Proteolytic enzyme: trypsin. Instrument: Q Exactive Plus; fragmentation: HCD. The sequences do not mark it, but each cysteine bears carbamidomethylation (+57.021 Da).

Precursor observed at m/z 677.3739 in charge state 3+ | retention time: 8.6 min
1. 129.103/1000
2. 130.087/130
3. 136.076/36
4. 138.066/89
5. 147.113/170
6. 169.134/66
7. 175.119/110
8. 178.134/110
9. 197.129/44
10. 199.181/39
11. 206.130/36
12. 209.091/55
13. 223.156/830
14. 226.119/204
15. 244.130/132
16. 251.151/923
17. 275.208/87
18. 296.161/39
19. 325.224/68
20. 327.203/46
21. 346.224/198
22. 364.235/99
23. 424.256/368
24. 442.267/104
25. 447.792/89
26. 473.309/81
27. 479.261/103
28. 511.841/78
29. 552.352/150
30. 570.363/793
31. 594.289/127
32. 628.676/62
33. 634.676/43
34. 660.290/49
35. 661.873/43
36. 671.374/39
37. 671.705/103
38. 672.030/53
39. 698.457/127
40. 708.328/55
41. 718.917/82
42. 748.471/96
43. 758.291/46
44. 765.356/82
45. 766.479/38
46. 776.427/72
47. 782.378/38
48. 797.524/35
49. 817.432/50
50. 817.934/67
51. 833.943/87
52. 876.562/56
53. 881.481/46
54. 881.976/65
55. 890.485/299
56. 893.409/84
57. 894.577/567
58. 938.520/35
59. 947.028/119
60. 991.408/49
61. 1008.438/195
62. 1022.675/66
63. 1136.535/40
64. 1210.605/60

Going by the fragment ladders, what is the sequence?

From precursor m/z 677.3739 and charge 3+, the neutral mass comes to 2029.100 Da.

y series read C-terminus first; origin at water plus a proton (19.018):
y1 147.113: +128.095 = K
y2 275.208: +128.095 = K
y4 473.309: +198.101 = perhaps P + T (order unknown)
y5 570.363: +97.054 = P
y6 698.457: +128.094 = K
y7 797.524: +99.067 = V
y8 894.577: +97.053 = P
y9 1022.675: +128.098 = K
MH+ - last y ion: 1007.43 = a stretch that the mass alone does not identify

Starting from a proton (1.007), the b series reads from the N-terminus:
b2 251.151: +250.144 = perhaps H + L/I (order unknown)
b3 364.235: +113.084 = L/I
b4 479.261: +115.026 = D
b5 594.289: +115.028 = D
b6 708.328: +114.039 = N
b7 765.356: +57.028 = G
b8 893.409: +128.053 = Q
b9 1008.438: +115.029 = D
b10 1136.535: +128.097 = K

Together the steps give [250.144 Da]LDDNGQDKPVKP[198.101 Da]KK, with each open stretch written as its mass. L is written for L/I.

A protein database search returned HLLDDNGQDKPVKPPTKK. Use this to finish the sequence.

HL accounts for the 250.144 gap (calc. 250.143).
PT accounts for the 198.101 gap (calc. 198.100).
Its calculated mass is 2029.096 Da, and the precursor gives 2029.100.

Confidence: very strong
Peak annotations: 129.103 is y1-H2O | 130.087 is y1-NH3 | 147.113 is y1 | 169.134 is int PV-CO | 197.129 is int PV | 223.156 is a2 | 244.130 is int DK | 251.151 is b2 | 275.208 is y2 | 296.161 is int PPT | 325.224 is int KPV | 327.203 is int PTK | 346.224 is b3-H2O | 364.235 is b3 | 424.256 is int KPPT | 447.792 is y8++ | 473.309 is y4 | 479.261 is b4 | 511.841 is y9++ | 552.352 is y5-H2O | 570.363 is y5 | 594.289 is b5 | 671.374 is precursor-H2O+++ | 671.705 is precursor-NH3+++ | 698.457 is y6 | 708.328 is b6 | 718.917 is y13++ | 765.356 is b7 | 776.427 is y14++ | 797.524 is y7 | 833.943 is y15++ | 876.562 is y8-H2O | 881.481 is y16-H2O++ | 881.976 is y16-NH3++ | 890.485 is y16++ | 893.409 is b8 | 894.577 is y8 | 938.520 is y17-NH3++ | 947.028 is y17++ | 991.408 is b9-NH3 | 1008.438 is b9 | 1022.675 is y9 | 1136.535 is b10